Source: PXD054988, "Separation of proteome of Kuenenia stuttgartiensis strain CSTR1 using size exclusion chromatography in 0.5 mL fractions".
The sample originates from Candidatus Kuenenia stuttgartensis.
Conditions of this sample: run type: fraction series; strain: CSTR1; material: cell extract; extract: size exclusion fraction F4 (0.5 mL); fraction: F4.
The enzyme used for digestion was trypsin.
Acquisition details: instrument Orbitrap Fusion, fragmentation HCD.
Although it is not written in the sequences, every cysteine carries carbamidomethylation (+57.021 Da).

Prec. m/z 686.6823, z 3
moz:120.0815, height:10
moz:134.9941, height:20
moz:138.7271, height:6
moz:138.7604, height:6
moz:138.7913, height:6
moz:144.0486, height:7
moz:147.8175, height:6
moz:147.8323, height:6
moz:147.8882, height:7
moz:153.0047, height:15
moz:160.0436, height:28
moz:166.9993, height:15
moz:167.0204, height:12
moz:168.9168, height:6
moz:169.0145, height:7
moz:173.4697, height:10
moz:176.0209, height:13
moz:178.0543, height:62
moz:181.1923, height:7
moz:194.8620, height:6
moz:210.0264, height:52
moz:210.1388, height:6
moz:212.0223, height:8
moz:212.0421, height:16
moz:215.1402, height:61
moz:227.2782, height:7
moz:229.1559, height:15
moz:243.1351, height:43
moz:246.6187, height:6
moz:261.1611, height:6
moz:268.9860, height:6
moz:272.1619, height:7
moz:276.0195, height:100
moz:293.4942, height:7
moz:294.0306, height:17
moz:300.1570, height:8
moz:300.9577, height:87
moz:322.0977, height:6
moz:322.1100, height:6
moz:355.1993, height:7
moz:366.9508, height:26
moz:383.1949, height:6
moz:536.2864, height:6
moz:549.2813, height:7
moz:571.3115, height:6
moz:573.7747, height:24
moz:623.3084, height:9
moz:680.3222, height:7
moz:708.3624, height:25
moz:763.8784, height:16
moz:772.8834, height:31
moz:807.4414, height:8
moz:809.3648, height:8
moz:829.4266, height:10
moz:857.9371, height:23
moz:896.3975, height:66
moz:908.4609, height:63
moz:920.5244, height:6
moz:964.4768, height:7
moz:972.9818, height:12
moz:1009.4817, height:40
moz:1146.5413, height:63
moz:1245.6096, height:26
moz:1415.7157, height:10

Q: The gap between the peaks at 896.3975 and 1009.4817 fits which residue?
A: The distance between the peaks is 113.0842, which fits the residue mass of leucine or isoleucine (L/I), 113.0841.

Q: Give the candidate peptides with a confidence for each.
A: LETGIEGLVHISEMSWTR, 99%

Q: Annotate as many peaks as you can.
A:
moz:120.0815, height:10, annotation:n/a
moz:134.9941, height:20, annotation:n/a
moz:138.7271, height:6, annotation:n/a
moz:138.7604, height:6, annotation:n/a
moz:138.7913, height:6, annotation:n/a
moz:144.0486, height:7, annotation:n/a
moz:147.8175, height:6, annotation:n/a
moz:147.8323, height:6, annotation:n/a
moz:147.8882, height:7, annotation:n/a
moz:153.0047, height:15, annotation:n/a
moz:160.0436, height:28, annotation:n/a
moz:166.9993, height:15, annotation:n/a
moz:167.0204, height:12, annotation:n/a
moz:168.9168, height:6, annotation:n/a
moz:169.0145, height:7, annotation:n/a
moz:173.4697, height:10, annotation:n/a
moz:176.0209, height:13, annotation:n/a
moz:178.0543, height:62, annotation:n/a
moz:181.1923, height:7, annotation:n/a
moz:194.8620, height:6, annotation:n/a
moz:210.0264, height:52, annotation:n/a
moz:210.1388, height:6, annotation:n/a
moz:212.0223, height:8, annotation:n/a
moz:212.0421, height:16, annotation:n/a
moz:215.1402, height:61, annotation:a2
moz:227.2782, height:7, annotation:n/a
moz:229.1559, height:15, annotation:n/a
moz:243.1351, height:43, annotation:b2
moz:246.6187, height:6, annotation:n/a
moz:261.1611, height:6, annotation:n/a
moz:268.9860, height:6, annotation:n/a
moz:272.1619, height:7, annotation:internal-TGI
moz:276.0195, height:100, annotation:n/a
moz:293.4942, height:7, annotation:n/a
moz:294.0306, height:17, annotation:n/a
moz:300.1570, height:8, annotation:internal-GIE
moz:300.9577, height:87, annotation:n/a
moz:322.0977, height:6, annotation:n/a
moz:322.1100, height:6, annotation:n/a
moz:355.1993, height:7, annotation:n/a
moz:366.9508, height:26, annotation:n/a
moz:383.1949, height:6, annotation:b4-H2O
moz:536.2864, height:6, annotation:n/a
moz:549.2813, height:7, annotation:y4
moz:571.3115, height:6, annotation:n/a
moz:573.7747, height:24, annotation:y9^2+
moz:623.3084, height:9, annotation:y10^2+
moz:680.3222, height:7, annotation:y5
moz:708.3624, height:25, annotation:y12^2+
moz:763.8784, height:16, annotation:y13-H2O^2+
moz:772.8834, height:31, annotation:y13^2+
moz:807.4414, height:8, annotation:n/a
moz:809.3648, height:8, annotation:y6
moz:829.4266, height:10, annotation:y14^2+
moz:857.9371, height:23, annotation:y15^2+
moz:896.3975, height:66, annotation:y7
moz:908.4609, height:63, annotation:y16^2+
moz:920.5244, height:6, annotation:n/a
moz:964.4768, height:7, annotation:y17-NH3^2+
moz:972.9818, height:12, annotation:y17^2+
moz:1009.4817, height:40, annotation:y8
moz:1146.5413, height:63, annotation:y9
moz:1245.6096, height:26, annotation:y10
moz:1415.7157, height:10, annotation:y12

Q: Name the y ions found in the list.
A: y4, y5, y6, y7, y8, y9, y10, y12, y13, y14, y15, y16 and y17.

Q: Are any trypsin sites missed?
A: None present.